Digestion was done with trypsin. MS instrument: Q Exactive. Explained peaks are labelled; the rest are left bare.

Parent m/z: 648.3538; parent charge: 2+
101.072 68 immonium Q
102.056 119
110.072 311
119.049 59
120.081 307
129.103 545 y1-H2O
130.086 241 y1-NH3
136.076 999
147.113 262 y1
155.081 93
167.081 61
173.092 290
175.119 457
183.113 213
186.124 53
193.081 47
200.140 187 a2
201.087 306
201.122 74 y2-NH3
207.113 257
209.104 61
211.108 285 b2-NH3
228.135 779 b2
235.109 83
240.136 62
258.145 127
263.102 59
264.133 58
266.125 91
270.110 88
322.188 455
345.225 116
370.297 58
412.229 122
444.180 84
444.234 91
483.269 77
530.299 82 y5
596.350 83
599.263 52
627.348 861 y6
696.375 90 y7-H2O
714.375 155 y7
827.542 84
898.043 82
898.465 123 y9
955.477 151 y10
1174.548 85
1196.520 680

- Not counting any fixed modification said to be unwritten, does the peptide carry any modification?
  None to report.

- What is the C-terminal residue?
  The residue is lysine (K).

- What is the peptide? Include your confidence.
  LNLGPSSPPSQAK, almost certain, 99%

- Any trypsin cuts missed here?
  No.

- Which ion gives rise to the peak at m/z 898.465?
  m/z 898.465 is identified as y9, representing the last 9 residues (PSSPPSQAK), charge 1+.

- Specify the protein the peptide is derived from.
  Uncharacterized protein (HMPREF9195_01237, A0AA87NR32, Treponema medium), residues 310 to 322.